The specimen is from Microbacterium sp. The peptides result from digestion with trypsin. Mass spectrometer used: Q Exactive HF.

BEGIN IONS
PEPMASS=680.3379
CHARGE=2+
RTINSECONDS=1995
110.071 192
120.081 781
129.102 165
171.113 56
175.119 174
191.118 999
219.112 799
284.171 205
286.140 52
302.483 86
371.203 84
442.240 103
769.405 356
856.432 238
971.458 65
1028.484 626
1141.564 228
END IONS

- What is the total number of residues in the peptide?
  13 residues.

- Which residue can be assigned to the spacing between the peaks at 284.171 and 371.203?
  The gap is 87.032, which matches serine (S), residue mass 87.032.

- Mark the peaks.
  284.171: y2, 371.203: y3, 442.240: y4, 769.405: y7, 856.432: y8, 971.458: y9, 1028.484: y10, 1141.564: y11, 219.112: b2, 129.102: y1-H2O, 191.118: a2, 171.113: internal LG, 286.140: internal LGD, 110.071: imm H, 120.081: imm F

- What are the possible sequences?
  AFLGDSPMVASHK
Estimated probability: 0.99

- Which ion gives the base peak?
  At m/z 191.118 the ion is a2, which denotes the first 2 residues (AF), charge 1+, minus CO.

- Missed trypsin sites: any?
  None.

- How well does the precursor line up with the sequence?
  The m/z calculates to 680.3399, so the error is -3.0 ppm.